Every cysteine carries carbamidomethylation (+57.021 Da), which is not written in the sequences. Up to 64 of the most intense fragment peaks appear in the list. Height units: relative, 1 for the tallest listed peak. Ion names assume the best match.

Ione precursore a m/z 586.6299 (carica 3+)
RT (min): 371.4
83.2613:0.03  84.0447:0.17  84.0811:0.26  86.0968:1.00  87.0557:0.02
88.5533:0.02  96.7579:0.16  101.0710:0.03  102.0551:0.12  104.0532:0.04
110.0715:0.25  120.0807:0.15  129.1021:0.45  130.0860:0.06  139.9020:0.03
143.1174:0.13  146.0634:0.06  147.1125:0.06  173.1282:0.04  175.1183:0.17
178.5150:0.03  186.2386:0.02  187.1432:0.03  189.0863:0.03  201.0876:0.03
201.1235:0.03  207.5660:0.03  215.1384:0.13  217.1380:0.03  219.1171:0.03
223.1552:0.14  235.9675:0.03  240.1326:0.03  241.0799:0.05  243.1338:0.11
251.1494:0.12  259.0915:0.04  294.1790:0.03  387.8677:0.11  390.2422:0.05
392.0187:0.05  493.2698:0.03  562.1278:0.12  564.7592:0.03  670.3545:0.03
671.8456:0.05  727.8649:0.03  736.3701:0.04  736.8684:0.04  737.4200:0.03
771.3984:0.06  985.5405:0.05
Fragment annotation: 175.1183 y1 +R, 670.3545 y5, 771.3984 y6 +T, 985.5405 y8 +TL, 493.2698 y8²⁺, 671.8456 y11²⁺ +EEV, 736.3701 y12²⁺ +E, 727.8649 y12-NH3²⁺, 146.0634 a1, 84.0447 Imm-E-H2O, 84.0811 Imm-K-NH3, 86.0968 Imm-L/I, 102.0551 Imm-E, 104.0532 Imm-M, 110.0715 Imm-H, 736.8684 y12²⁺+i
Top candidate: (ac)-MIEEEVTLTHEKTR, strong
Chemical formula: C74H124N20O27S
Calculated mass: 1756.8666 Da
Mass error: +0.8 ppm
Matched intensity: 49%
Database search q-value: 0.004
Protein: Myb-like domain-containing protein (TRIADDRAFT_51630, B3RK55)

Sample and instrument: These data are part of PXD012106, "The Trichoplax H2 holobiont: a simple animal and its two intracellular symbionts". The biological material was derived from Trichoplax sp. H2. Metaproteomics of whole Trichoplax H2 animals hosting two intracellular bacterial symbionts. Pooled samples of 10 or 30 individuals were analysed to characterise symbiont physiology. No experimental contrast between conditions is designed. The sample was digested using trypsin. Which instrument and fragmentation? Q Exactive and HCD.